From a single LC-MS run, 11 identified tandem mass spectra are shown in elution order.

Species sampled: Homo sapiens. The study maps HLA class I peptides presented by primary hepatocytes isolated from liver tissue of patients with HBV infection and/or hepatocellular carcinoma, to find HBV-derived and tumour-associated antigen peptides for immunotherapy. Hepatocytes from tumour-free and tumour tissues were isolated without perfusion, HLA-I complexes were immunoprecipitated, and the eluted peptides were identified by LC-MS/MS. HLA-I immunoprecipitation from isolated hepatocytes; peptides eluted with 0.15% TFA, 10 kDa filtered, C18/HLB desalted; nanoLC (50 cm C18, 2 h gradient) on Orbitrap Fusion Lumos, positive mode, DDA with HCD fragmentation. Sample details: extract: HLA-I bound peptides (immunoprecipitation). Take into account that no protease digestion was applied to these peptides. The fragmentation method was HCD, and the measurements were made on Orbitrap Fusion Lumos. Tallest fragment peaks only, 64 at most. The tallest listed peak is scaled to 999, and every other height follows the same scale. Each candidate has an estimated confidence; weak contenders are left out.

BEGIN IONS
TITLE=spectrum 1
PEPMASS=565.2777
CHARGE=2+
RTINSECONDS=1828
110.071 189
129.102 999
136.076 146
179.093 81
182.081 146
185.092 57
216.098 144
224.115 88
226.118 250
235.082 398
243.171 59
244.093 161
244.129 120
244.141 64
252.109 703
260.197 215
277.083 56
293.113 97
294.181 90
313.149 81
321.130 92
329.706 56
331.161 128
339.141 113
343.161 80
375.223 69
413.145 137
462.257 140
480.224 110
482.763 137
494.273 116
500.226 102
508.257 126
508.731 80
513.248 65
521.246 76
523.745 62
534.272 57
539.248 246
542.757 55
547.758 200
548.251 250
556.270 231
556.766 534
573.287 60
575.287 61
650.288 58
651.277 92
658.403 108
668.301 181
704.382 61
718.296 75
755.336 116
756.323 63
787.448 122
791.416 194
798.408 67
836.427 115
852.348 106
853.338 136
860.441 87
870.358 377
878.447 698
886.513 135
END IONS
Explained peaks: [(260.197, "y2+"), (375.223, "y3+"), (462.257, "y4+"), (704.382, "y6+"), (791.416, "y7+"), (878.447, "y8+"), (508.257, "y9++"), (252.109, "b2+"), (339.141, "b3+"), (668.301, "b6+"), (755.336, "b7+"), (870.358, "b8+"), (243.171, "y2-NH3+"), (573.287, "y5-H2O+"), (860.441, "y8-H2O+"), (235.082, "b2-NH3+"), (321.130, "b3-H2O+"), (521.246, "b5-H2O+"), (650.288, "b6-H2O+"), (651.277, "b6-NH3+"), (852.348, "b8-H2O+"), (853.338, "b8-NH3+"), (224.115, "a2+"), (556.270, "precursor-H2O++"), (556.766, "precursor-NH3++"), (244.129, "int(DK)"), (313.149, "int(SDK-H2O)"), (331.161, "int(SDK)"), (110.071, "immonium H")]
Call: NHSSIESDKI
Assignment confidence: very high
Explained intensity: 54%
Measured neutral mass: 1128.541 Da
Stretches of unproven order: I5-E6, K9-I10

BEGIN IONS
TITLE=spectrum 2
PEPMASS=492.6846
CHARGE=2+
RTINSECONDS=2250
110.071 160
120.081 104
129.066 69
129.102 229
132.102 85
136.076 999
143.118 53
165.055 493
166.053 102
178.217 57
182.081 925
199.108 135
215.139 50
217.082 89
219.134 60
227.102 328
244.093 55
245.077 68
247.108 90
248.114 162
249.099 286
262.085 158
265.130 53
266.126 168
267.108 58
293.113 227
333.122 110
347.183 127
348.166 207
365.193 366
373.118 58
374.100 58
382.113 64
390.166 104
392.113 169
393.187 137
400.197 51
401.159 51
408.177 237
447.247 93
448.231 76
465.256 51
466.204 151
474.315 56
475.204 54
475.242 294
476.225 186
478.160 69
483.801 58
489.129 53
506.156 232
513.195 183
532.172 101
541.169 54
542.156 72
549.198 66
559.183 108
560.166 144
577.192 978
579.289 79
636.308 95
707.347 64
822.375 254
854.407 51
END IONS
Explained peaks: [(182.081, "y1+"), (408.177, "y3+"), (245.077, "b2+"), (392.113, "b3+"), (506.156, "b4+"), (577.192, "b5+"), (293.113, "y2-H2O+"), (390.166, "y3-H2O+"), (374.100, "b3-H2O+"), (489.129, "b4-NH3+"), (513.195, "b5-CH4SO+"), (559.183, "b5-H2O+"), (560.166, "b5-NH3+"), (217.082, "a2+"), (478.160, "a4+"), (549.198, "a5+"), (199.108, "int(PE-CO)"), (227.102, "int(PE)"), (262.085, "int(M[Oxidation]N)"), (333.122, "int(M[Oxidation]NA)"), (136.076, "immonium Y")]
Call: DEM[Oxidation]NAPEY
Assignment confidence: very high
Explained intensity: 51%
Measured neutral mass: 983.355 Da
Stretches of unproven order: D1-E2, P6-E7

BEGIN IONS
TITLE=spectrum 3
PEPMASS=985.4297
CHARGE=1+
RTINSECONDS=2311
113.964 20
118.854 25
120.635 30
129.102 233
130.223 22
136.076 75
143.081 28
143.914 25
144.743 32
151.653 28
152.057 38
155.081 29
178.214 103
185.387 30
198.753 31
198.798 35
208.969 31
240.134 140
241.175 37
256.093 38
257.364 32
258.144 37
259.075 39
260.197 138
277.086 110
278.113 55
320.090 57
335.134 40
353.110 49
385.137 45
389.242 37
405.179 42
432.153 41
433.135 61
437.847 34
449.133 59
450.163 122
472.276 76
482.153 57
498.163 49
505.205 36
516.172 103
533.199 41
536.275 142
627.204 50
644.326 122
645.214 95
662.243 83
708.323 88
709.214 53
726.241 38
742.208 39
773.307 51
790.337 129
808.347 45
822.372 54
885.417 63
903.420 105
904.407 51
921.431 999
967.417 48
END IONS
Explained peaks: [(260.197, "y2+"), (389.242, "y3+"), (536.275, "y4+"), (708.323, "y6+"), (822.372, "y7+"), (278.113, "b2+"), (335.134, "b3+"), (450.163, "b4+"), (726.241, "b6+"), (472.276, "y4-CH4SO+"), (644.326, "y6-CH4SO+"), (432.153, "b4-H2O+"), (433.135, "b4-NH3+"), (533.199, "b5-CH4SO+"), (662.243, "b6-CH4SO+"), (709.214, "b6-NH3+"), (790.337, "b7-CH4SO+"), (921.431, "precursor-CH4SO+"), (967.417, "precursor-H2O+"), (320.090, "int(GDM[Oxidation])"), (405.179, "int(M[Oxidation]EK)"), (449.133, "int(GDM[Oxidation]E)"), (136.076, "immonium Y")]
Call: YNGDM[Oxidation]EKI
Assignment confidence: very high
Explained intensity: 56%
Measured neutral mass: 984.422 Da
Stretches of unproven order: K7-I8

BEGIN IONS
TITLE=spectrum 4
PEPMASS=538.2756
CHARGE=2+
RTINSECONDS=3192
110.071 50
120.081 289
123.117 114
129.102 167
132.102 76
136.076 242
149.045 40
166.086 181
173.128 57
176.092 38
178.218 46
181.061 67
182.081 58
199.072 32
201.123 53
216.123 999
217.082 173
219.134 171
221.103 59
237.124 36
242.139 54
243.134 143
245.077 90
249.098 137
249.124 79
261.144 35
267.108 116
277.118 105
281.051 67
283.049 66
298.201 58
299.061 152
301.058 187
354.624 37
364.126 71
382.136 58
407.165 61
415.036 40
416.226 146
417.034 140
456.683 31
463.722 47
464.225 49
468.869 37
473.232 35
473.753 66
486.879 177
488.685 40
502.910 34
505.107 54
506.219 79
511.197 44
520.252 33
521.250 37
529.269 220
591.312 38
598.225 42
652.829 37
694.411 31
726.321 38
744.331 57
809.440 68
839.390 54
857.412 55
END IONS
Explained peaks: [(132.102, "y1+"), (219.134, "y2+"), (694.411, "y6+"), (809.440, "y7+"), (473.753, "y8++"), (267.108, "b2+"), (382.136, "b3+"), (744.331, "b6+"), (857.412, "b7+"), (201.123, "y2-H2O+"), (249.098, "b2-H2O+"), (364.126, "b3-H2O+"), (511.197, "b4-H2O+"), (598.225, "b5-H2O+"), (726.321, "b6-H2O+"), (463.722, "b8-H2O++"), (529.269, "precursor-H2O++"), (110.071, "immonium H"), (120.081, "immonium F"), (464.225, "b8-H2O++ M+1")]
Call: EHDFSKISI
Assignment confidence: very high
Explained intensity: 28%
Measured neutral mass: 1074.537 Da
Stretches of unproven order: F4-K6

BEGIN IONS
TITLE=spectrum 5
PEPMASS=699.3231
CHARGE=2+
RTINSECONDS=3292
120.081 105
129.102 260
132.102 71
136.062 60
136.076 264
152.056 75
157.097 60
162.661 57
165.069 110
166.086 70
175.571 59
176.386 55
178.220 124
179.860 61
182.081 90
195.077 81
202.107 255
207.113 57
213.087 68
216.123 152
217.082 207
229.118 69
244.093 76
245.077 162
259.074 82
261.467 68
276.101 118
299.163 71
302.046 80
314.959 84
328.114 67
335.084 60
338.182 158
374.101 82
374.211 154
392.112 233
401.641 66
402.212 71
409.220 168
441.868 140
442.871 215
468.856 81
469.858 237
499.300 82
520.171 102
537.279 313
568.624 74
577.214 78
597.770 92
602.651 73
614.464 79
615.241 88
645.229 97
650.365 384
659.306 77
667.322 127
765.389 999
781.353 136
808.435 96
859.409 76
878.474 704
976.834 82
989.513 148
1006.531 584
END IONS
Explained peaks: [(182.081, "y1+"), (338.182, "y2+"), (409.220, "y3+"), (537.279, "y4+"), (650.365, "y5+"), (765.389, "y6+"), (878.474, "y7+"), (1006.531, "y8+"), (245.077, "b2+"), (392.112, "b3+"), (520.171, "b4+"), (989.513, "y8-NH3+"), (328.114, "b3-CH4SO+"), (374.101, "b3-H2O+"), (615.241, "b5-H2O+"), (217.082, "a2+"), (667.322, "precursor-CH4SO++"), (229.118, "int(LD)"), (276.101, "int(M[Oxidation]Q)"), (136.076, "immonium Y")]
Call: DEM[Oxidation]QLDIQARY
Assignment confidence: very high
Explained intensity: 54%
Measured neutral mass: 1396.632 Da
Stretches of unproven order: D1-E2

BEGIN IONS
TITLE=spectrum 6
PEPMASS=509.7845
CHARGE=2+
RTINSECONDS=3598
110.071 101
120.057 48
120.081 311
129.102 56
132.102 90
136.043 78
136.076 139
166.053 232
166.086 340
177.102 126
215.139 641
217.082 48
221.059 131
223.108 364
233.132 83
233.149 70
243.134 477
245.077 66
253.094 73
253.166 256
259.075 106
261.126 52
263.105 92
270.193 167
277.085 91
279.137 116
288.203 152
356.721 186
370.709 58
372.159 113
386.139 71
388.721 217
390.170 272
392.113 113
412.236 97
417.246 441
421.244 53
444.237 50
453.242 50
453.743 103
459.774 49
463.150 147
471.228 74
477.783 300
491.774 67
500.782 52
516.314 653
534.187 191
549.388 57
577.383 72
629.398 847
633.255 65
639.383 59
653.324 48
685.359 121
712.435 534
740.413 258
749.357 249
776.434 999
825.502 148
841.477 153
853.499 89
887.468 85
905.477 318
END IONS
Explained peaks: [(132.102, "y1+"), (288.203, "y2+"), (417.246, "y3+"), (516.314, "y4+"), (629.398, "y5+"), (776.434, "y6+"), (388.721, "y6++"), (905.477, "y7+"), (453.242, "y7++"), (243.134, "b2+"), (390.170, "b3+"), (887.468, "b7+"), (444.237, "b7++"), (270.193, "y2-H2O+"), (712.435, "y6-CH4SO+"), (356.721, "y6-CH4SO++"), (841.477, "y7-CH4SO+"), (421.244, "y7-CH4SO++"), (372.159, "b3-H2O+"), (215.139, "a2+"), (477.783, "precursor-CH4SO++"), (500.782, "precursor-H2O++"), (233.132, "int(M[Oxidation]L-CO)"), (259.075, "int(EM[Oxidation]-H2O)"), (261.126, "int(M[Oxidation]L)"), (277.085, "int(EM[Oxidation])")]
Call: LEM[Oxidation]LVERL
Assignment confidence: very high
Explained intensity: 60%
Measured neutral mass: 1017.554 Da
Stretches of unproven order: none

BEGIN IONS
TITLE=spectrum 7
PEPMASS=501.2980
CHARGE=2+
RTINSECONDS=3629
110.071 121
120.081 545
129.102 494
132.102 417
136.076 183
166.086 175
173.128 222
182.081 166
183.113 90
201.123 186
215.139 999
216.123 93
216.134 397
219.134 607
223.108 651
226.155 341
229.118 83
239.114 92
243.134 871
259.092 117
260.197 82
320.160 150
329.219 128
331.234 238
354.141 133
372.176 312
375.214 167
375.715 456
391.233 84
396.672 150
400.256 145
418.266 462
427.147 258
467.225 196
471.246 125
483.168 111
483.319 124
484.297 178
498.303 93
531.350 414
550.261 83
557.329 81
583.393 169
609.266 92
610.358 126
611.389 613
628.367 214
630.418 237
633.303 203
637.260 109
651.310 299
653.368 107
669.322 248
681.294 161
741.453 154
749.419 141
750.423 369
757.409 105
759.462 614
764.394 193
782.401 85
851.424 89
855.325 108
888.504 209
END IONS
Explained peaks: [(132.102, "y1+"), (331.234, "y3+"), (418.266, "y4+"), (531.350, "y5+"), (630.418, "y6+"), (759.462, "y7+"), (888.504, "y8+"), (243.134, "b2+"), (372.176, "b3+"), (471.246, "b4+"), (400.256, "y4-H2O+"), (201.123, "y4-NH3++"), (741.453, "y7-H2O+"), (215.139, "a2+"), (329.219, "int(LSK)")]
Call: LEEVLSKAL
Assignment confidence: very high
Explained intensity: 35%
Measured neutral mass: 1000.581 Da
Stretches of unproven order: K7-A8

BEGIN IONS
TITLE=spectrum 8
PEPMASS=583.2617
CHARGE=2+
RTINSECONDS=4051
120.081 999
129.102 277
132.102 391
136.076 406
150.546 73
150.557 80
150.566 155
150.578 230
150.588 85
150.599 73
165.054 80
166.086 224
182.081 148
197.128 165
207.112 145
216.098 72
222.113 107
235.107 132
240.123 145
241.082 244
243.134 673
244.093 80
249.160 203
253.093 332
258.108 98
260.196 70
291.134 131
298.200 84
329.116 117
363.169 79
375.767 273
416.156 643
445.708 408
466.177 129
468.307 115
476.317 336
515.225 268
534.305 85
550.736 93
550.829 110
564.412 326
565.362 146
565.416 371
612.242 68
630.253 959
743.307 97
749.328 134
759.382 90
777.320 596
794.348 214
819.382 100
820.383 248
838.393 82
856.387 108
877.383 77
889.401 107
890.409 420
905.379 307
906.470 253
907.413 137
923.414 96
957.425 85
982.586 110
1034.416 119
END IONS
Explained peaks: [(132.102, "y1+"), (253.093, "b2+"), (416.156, "b3+"), (515.225, "b4+"), (630.253, "b5+"), (777.320, "b6+"), (905.379, "b7+"), (1034.416, "b8+"), (243.134, "y2-H2O+"), (612.242, "b5-H2O+"), (749.328, "a6+"), (877.383, "a7+"), (258.108, "int(QE)"), (120.081, "immonium F"), (136.076, "immonium Y")]
Call: DHYVDFQEL
Assignment confidence: very high
Explained intensity: 44%
Measured neutral mass: 1164.509 Da
Stretches of unproven order: D1-H2

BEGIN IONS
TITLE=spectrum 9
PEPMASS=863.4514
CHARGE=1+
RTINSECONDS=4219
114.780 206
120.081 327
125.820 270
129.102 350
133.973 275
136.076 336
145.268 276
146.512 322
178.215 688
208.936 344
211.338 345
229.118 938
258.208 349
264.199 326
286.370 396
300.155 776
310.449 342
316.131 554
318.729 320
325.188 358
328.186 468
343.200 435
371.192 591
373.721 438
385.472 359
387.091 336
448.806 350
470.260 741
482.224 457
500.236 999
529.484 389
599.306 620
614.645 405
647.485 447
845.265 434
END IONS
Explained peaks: [(229.118, "b2+"), (300.155, "b3+"), (371.192, "b4+"), (500.236, "b5+"), (599.306, "b6+"), (482.224, "b5-H2O+"), (343.200, "a4+"), (328.186, "int(EVV)"), (120.081, "immonium F")]
Call: VEAAEVVF
Assignment confidence: very high
Explained intensity: 36%
Measured neutral mass: 862.444 Da
Stretches of unproven order: V1-E2, V7-F8

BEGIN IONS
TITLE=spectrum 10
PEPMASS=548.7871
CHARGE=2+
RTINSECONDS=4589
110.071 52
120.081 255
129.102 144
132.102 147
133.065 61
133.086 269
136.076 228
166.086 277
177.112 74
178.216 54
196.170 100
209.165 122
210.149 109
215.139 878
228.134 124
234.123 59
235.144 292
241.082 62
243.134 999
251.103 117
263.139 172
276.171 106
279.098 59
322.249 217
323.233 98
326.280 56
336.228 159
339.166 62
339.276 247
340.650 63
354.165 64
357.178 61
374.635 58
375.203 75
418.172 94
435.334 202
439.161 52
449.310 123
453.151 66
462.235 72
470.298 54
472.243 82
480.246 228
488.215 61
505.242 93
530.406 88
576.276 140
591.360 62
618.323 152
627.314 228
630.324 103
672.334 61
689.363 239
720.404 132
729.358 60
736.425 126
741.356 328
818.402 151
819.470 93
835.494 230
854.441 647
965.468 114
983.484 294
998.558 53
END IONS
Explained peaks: [(166.086, "y1+"), (480.246, "y4+"), (627.314, "y5+"), (741.356, "y6+"), (854.441, "y7+"), (983.484, "y8+"), (243.134, "b2+"), (462.235, "y4-H2O+"), (965.468, "y8-H2O+"), (215.139, "a2+"), (228.134, "int(LN)"), (276.171, "int(FK)"), (339.166, "int(ELN-H2O)"), (357.178, "int(ELN)"), (375.203, "int(LNF)"), (505.242, "int(NFKD)"), (120.081, "immonium F")]
Call: IELNFKDAF
Assignment confidence: very high
Explained intensity: 47%
Measured neutral mass: 1095.560 Da
Stretches of unproven order: K6-A8

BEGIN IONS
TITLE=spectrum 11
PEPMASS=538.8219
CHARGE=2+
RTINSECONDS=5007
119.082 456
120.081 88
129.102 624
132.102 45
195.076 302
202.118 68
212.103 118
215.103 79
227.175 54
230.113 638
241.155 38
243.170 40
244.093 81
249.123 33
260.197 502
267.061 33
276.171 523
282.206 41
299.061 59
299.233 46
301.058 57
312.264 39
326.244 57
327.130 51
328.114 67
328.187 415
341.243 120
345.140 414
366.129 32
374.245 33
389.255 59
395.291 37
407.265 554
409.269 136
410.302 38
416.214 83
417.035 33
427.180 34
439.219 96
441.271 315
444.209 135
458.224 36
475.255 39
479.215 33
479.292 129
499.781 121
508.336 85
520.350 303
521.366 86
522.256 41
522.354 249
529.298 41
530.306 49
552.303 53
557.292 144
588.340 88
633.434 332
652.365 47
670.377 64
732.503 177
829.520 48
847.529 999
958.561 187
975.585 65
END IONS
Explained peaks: [(132.102, "y1+"), (260.197, "y2+"), (407.265, "y3+"), (520.350, "y4+"), (633.434, "y5+"), (732.503, "y6+"), (847.529, "y7+"), (975.585, "y8+"), (230.113, "b2+"), (345.140, "b3+"), (444.209, "b4+"), (557.292, "b5+"), (670.377, "b6+"), (243.170, "y2-NH3+"), (389.255, "y3-H2O+"), (829.520, "y7-H2O+"), (958.561, "y8-NH3+"), (479.292, "y8-H2O++"), (212.103, "b2-H2O+"), (327.130, "b3-H2O+"), (328.114, "b3-NH3+"), (427.180, "b4-NH3+"), (652.365, "b6-H2O+"), (202.118, "a2+"), (416.214, "a4+"), (529.298, "a5+"), (530.306, "precursor-NH3++"), (215.103, "int(DV)"), (227.175, "int(LI)"), (244.093, "int(QD)"), (276.171, "int(FK)"), (326.244, "int(VLI)"), (328.187, "int(DVL)"), (374.245, "int(LIF)"), (441.271, "int(DVLI)"), (120.081, "immonium F")]
Call: TQDVLIFKL
Assignment confidence: very high
Explained intensity: 70%
Measured neutral mass: 1075.629 Da
Stretches of unproven order: none